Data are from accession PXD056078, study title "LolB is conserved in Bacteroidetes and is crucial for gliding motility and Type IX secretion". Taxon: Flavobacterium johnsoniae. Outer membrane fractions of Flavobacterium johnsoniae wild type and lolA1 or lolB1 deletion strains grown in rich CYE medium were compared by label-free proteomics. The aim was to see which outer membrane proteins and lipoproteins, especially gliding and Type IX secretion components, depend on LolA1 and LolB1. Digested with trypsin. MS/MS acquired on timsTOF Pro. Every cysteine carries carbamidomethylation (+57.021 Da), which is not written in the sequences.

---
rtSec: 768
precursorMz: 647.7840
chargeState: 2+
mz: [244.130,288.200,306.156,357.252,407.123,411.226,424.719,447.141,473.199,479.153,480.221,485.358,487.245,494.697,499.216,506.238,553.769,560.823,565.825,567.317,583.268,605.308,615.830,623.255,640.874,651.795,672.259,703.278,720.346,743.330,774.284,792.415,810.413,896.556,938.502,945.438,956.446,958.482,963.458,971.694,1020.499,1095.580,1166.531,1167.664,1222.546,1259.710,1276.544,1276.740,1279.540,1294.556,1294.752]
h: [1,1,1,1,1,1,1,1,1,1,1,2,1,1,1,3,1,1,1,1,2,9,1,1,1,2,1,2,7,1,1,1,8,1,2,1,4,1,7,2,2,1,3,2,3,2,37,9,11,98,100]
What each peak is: 1294.556 precursor; 605.308 y5; 720.346 y6; 963.458 y8; 506.238 y4; 583.268 y10²⁺; 447.141 b4; 672.259 b6-H2O; 306.156 y2; 424.719 y7²⁺; 945.438 y8-H2O
First choice: ESDDKDVAEMR (probable, 90%)
Modified residues: none
Chemical formula: C50H83N15O23S
Precursor mass error: +2.1 ppm
Cleavages seen: 7 of 10
Source protein: ATPase (BKM63_20070, A0A1J7BNF1)
Order taken from the database: S2-D3, A8-E9, M10-R11